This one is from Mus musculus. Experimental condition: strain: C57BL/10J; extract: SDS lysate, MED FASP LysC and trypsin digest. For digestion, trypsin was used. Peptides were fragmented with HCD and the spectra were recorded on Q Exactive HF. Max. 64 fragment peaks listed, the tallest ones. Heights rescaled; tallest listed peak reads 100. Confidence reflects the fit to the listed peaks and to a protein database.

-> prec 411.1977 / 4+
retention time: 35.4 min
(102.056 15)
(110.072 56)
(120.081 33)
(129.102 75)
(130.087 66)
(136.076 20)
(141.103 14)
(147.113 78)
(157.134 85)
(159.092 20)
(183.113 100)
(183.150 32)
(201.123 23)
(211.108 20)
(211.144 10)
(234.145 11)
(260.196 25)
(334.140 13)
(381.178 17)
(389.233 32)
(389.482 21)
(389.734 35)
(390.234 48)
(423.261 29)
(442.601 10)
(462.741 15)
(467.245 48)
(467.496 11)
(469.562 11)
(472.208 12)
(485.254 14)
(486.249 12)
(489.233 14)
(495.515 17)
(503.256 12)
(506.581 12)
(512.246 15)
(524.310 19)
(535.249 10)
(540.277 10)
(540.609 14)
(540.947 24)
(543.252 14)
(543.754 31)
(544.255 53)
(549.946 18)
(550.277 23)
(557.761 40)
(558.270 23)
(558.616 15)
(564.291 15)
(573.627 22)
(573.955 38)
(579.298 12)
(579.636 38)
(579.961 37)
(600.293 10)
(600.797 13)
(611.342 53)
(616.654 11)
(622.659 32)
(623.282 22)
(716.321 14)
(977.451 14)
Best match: PIWMHAEEREESK 99%
Formula: C71H108N20O23S | Precursor mass error: +0.0 ppm | Intensity explained: 27% | Bonds covered: 6 of 12 | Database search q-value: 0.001 | Protein's organism: Mus musculus | Measured neutral mass: 1640.762 Da
Matched peaks: y1 = 147.113, y2 = 234.145, y8 = 977.451, y8^2+ = 489.233, y9^2+ = 557.761, y10^2+ = 623.282, y11^2+ = 716.321, b2 = 211.144, y1-18 = 129.102, y1-17 = 130.087, a2 = 183.150, Imm-E = 102.056, Imm-H = 110.072, Imm-W = 159.092